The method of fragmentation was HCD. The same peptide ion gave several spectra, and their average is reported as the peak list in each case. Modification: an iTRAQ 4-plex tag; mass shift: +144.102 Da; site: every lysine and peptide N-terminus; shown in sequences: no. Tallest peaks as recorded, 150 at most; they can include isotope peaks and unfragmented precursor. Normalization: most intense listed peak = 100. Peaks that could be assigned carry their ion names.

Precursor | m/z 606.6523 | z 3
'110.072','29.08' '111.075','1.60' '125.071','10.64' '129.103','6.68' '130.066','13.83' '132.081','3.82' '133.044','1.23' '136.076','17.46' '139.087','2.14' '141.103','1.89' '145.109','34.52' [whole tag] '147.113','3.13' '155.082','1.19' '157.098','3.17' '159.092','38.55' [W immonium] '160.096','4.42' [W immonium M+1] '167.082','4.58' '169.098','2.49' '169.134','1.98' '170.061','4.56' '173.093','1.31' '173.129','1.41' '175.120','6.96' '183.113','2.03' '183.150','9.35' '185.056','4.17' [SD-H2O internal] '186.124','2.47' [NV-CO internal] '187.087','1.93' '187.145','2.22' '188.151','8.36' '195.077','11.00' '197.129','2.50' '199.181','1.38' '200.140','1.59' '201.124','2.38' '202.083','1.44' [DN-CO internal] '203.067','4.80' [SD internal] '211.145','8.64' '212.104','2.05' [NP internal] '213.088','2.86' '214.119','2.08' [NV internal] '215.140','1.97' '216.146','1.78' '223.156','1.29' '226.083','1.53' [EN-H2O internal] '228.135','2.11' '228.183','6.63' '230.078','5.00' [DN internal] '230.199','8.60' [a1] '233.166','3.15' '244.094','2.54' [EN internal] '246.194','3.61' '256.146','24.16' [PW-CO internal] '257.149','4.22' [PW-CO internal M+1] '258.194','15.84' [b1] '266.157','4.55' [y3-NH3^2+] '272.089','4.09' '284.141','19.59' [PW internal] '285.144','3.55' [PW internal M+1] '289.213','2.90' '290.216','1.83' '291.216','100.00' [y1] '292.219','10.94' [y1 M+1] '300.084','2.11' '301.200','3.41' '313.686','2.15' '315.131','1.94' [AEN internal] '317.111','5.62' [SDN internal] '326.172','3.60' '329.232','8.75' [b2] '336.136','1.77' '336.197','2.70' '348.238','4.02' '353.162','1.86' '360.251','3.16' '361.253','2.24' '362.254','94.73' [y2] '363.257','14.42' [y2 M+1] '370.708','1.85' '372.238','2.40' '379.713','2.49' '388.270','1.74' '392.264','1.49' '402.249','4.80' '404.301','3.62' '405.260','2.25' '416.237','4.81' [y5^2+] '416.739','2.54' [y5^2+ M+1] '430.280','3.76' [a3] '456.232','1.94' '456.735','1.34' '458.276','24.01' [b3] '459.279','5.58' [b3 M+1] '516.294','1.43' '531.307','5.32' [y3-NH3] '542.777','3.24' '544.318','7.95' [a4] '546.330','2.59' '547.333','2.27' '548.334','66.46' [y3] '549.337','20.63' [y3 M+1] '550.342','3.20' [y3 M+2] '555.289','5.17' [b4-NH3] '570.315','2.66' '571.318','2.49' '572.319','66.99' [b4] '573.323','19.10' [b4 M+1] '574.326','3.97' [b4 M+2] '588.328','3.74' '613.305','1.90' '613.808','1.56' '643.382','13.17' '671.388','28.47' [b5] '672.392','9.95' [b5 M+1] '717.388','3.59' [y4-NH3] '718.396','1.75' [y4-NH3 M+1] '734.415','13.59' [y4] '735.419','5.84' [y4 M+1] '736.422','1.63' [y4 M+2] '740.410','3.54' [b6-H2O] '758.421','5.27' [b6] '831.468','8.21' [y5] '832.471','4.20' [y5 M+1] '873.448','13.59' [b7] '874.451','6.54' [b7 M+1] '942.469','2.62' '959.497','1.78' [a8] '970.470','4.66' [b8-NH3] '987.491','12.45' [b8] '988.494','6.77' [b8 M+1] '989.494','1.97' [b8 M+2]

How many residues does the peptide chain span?
Its length is 13 residues.

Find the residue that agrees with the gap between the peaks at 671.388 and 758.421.
The observed gap, 87.033, agrees with the residue mass of serine (S), 87.032.

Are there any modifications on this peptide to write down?
Modifications to report: none.

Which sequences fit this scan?
IAENVSDNPWWAK, probability 99%

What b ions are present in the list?
b1, b2, b3, b4, b5, b6, b7 and b8.

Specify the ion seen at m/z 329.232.
That peak, m/z 329.232, is b2: the first 2 residues (IA), charge 1+.

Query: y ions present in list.
y1, y2, y3, y4 and y5.